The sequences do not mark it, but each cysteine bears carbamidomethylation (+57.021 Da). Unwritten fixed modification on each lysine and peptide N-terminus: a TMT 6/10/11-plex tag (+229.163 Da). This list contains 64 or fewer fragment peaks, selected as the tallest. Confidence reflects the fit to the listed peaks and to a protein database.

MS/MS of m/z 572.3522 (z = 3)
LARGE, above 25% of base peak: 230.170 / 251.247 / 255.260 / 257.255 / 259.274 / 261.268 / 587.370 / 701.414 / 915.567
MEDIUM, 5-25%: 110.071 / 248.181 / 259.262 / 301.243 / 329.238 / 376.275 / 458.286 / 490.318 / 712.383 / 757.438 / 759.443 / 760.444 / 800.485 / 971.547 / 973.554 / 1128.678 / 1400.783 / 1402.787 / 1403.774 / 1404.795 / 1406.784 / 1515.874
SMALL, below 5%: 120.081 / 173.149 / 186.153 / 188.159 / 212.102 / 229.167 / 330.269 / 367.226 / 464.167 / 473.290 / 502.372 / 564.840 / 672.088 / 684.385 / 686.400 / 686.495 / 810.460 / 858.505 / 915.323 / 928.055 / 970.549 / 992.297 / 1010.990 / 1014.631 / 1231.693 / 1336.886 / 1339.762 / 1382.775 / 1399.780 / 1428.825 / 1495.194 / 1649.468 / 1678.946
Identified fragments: 376.275 y1, 490.318 y2, 587.370 y3, 701.414 y4, 800.485 y5, 329.238 b1, 686.495 b2, 915.567 b4, 458.286 b4++, 1014.631 b5, 1128.678 b6, 564.840 b6++, 1339.762 b8, 473.290 y2-NH3, 684.385 y4-NH3, 301.243 a1, 686.400 int(KNDV), 230.170 intact tag
Possible sequences:
1. VKNDVNPNK [99%]
Precursor mass error: +0.1 ppm | Backbone bonds with an ion: 7 of 8 | Measured neutral mass: 1714.035 Da

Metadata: The sample derives from Mytilus galloprovincialis. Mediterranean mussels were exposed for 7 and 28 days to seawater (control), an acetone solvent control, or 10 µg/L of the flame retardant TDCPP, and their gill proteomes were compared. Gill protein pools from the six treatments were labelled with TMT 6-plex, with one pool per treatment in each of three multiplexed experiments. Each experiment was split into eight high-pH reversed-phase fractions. Enzyme: trypsin. Acquisition was done on LTQ Orbitrap Elite.